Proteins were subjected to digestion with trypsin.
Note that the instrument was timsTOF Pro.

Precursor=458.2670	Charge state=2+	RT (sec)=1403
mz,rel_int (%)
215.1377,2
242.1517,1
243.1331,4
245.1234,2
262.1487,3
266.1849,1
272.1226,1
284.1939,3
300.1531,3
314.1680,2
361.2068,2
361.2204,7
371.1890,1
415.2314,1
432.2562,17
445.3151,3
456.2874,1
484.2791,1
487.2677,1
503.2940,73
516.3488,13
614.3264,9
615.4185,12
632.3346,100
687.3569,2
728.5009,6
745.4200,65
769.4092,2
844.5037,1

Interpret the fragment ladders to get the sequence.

The precursor ion at m/z 458.2670 carries charge 2+, so its neutral mass is 914.519 Da.

We read the y series from the C-terminus, starting from water plus a proton (19.018):
y2 262.1487: +243.1309 = a gap (could be D + K, or R + S, in either order)
y3 361.2204: +99.0717 = V
y4 432.2562: +71.0358 = A
y5 503.2940: +71.0378 = A
y6 632.3346: +129.0406 = E
y7 745.4200: +113.0854 = L/I
y8 844.5037: +99.0837 = V
Gap between the last y ion and the whole peptide (MH+): 71.02 = A

The b-ion series, read from the N-terminus, with a start of 1.007 (one proton):
b ion 284.1939: +283.1866 = a gap, not read here
b ion 484.2791: +200.0852 = a gap (could be A + E, in either order)

Partial sequence: AVLEAAV(243.1309 Da). Leu and Ile weigh the same, so both are written L.

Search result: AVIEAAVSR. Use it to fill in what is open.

The gap of 243.1309 is SR, calculated 243.133.
Whole peptide: calculated 914.519 Da, measured 914.519.

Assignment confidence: 99%
Fragment annotation:
215.14 → IE-CO internal
242.15 → AAV internal
243.13 → IE internal
245.12 → y(2)-NH3
262.15 → y(2)
266.18 → b(3)-H2O
272.12 → EAA internal
284.19 → b(3)
361.22 → y(3)
415.23 → y(4)-NH3
432.26 → y(4)
484.28 → b(5)
503.29 → y(5)
614.33 → y(6)-H2O
632.33 → y(6)
745.42 → y(7)
844.50 → y(8)
Probably co-isolated: DALVAGLKK, 2+, precursor 457.79. Ions: b(3) 300.15, y(4) 445.32, y(5) 516.35, y(6) 615.42, y(7) 728.50